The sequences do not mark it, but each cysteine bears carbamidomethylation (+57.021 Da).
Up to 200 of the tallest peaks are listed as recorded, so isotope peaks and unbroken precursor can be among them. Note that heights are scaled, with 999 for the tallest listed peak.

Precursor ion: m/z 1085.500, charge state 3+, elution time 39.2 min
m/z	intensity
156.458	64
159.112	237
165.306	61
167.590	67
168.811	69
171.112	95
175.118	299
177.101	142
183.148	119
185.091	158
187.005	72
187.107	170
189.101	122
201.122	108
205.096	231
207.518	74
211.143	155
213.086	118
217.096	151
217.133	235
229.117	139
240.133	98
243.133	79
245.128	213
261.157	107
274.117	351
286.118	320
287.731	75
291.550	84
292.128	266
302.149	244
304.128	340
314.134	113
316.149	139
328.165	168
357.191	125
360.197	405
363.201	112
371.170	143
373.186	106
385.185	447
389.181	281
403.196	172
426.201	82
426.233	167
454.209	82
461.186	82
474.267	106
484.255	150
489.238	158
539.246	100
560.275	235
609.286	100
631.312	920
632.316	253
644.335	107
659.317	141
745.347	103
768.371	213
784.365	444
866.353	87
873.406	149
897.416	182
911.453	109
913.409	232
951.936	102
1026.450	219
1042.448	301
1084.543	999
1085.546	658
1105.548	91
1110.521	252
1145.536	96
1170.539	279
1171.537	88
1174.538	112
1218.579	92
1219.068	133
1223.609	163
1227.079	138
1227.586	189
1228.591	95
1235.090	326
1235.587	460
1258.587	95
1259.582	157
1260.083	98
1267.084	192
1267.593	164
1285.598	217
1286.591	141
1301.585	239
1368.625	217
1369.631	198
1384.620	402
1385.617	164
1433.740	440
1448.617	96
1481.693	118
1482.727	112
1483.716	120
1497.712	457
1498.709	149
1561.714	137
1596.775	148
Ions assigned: y6 at 631.312 | y22-CH4SO^2+ isotope at 1235.587 | y13-CH4SO at 1497.712 | y3 at 360.197 | y12-CH4SO at 1384.620 | b3-H2O at 274.117 | y22-CH4SO^2+ at 1235.090 | y1 at 175.118 | int. PFGS at 389.181 | b21-H2O^2+ at 1170.539 | b3 at 292.128 | y6 isotope at 632.316 | int. PFG at 302.149 | y11 at 1301.585 | y5 at 560.275 | b2 at 205.096 | y9 at 1026.450 | y7 at 768.371 | y22^2+ at 1267.084 | y8 at 897.416 | int. TPFG at 403.196 | y22^2+ isotope at 1267.593 | y12-CH4SO isotope at 1385.617 | y4 at 489.238 | y13-CH4SO isotope at 1498.709 | y14-CH4SO at 1596.775 | a2 at 177.101 | int. SVE at 316.149 | y13 at 1561.714 | b4-H2O at 373.186 | y16^2+ at 951.936 | y12 at 1448.617
Leading candidate: GFSVETTPFGSIENQVIM[+15.9949]M[+15.9949]KEEHAAEGQR (prob. 98%)
Theoretical neutral mass: 3253.5020 Da; Share of listed intensity explained: 40%; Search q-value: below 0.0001; Neutral mass: 3253.478 Da; Residues the ladder does not order: G1-F2, V4-T7, P8-E13, N14-V16, M19-K20, G27-Q28

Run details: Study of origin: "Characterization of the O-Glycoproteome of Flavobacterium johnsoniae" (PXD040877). Source species: Flavobacterium johnsoniae UW101. The sample: strain: UW101; material: soluble fraction; extract: SDS-PAGE gel bands, trypsin digest. Protease: trypsin. Note that the instrument was Orbitrap Fusion Lumos.